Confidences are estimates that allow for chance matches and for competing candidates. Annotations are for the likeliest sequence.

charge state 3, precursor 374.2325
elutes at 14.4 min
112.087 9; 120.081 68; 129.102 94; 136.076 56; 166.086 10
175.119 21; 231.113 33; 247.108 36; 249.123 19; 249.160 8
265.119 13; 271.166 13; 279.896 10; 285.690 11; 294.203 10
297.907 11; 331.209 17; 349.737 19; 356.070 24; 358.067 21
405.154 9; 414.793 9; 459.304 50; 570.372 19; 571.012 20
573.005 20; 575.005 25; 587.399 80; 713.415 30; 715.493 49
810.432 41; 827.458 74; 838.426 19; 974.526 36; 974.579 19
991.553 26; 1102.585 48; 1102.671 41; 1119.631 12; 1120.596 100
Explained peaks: 459.304 = y(4), 587.399 = y(5), 294.203 = y(5)(2+), 715.493 = y(6), 414.793 = y(7)(2+), 974.579 = b(8), 129.102 = y(1)-H2O, 570.372 = y(5)-NH3, 285.690 = y(5)-NH3(2+), 349.737 = y(6)-NH3(2+), 265.119 = a(2), 112.087 = R-NH3 immonium, 136.076 = Y immonium
Matches:
* EYLKKVRGK [99%]
Modified residues: none
Chemical formula: C51H89N15O13
Theoretical neutral mass: 1119.6764 Da
Intensity explained: 36%
Protein match: UDP-N-acetylglucosamine--peptide N-acetylglucosaminyltransferase 110 kDa subunit (OGT, O15294)
Organism: Homo sapiens
Order taken from the database: E1-Y2, V6-G8

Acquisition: The sample material stems from Homo sapiens. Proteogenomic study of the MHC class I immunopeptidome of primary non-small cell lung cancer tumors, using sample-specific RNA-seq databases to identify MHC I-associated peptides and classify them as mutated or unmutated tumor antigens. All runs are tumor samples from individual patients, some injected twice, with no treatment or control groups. Experimental condition: material: lung tumor tissue; clinical group: non-small cell lung carcinoma; extract: MHC class I immunoprecipitation (W6/32), eluted peptides. Protease treatment was omitted before the peptides were measured. For these measurements the instrument was orbitrap.